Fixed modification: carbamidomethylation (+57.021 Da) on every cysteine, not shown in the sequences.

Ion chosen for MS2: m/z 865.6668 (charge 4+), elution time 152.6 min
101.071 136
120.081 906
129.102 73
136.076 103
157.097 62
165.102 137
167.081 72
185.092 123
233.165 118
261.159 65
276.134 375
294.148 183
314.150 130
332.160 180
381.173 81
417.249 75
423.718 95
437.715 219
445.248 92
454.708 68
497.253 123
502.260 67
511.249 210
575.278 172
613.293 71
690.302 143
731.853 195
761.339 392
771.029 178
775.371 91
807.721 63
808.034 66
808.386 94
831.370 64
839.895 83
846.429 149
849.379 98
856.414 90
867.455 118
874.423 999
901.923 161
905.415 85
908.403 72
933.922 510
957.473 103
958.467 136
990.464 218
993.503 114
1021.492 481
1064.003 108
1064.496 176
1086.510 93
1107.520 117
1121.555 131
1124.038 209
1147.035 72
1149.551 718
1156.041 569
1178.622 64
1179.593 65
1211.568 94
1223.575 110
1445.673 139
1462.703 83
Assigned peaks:
294.15 → y2+
957.47 → y8+
1086.51 → y9+
1223.58 → y10+
690.30 → b5+
761.34 → b6+
381.17 → b6++
874.42 → b7+
437.72 → b7++
1021.49 → b8+
511.25 → b8++
1149.55 → b9+
575.28 → b9++
129.10 → y1-H2O+
775.37 → y14-H2O++
839.90 → y15-H2O++
1462.70 → b12-H2O+
731.85 → b12-H2O++
846.43 → a7+
993.50 → a8+
1121.56 → a9+
157.10 → internal PS-CO
167.08 → internal PS-H2O
185.09 → internal PS
233.17 → internal IF-CO
261.16 → internal IF
276.13 → internal FQ
314.15 → internal PSF-H2O
332.16 → internal PSF
101.07 → imm Q
120.08 → imm F
Leading candidate: FRCPEAIFQPSFLGIESSGIHETTFNSIM[Oxidation]K
Confidence: 90%
PTMs: oxidation on M29
Formula: C155H235N39O47S2
Share of listed intensity explained: 61%
Residues whose order the peaks leave open: F1-E5, P10-I20, T23-I28, M29-K30

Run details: The sample analysed here came from Homo sapiens. Conditions of this sample: material: prostate tissue, FFPE radical prostatectomy; extract: whole cell protein extract, FASP digest; method: super-SILAC spike-in, SAX fractionation, Q Exactive. Proteolysis: trypsin. Spectra were acquired by HCD fragmentation.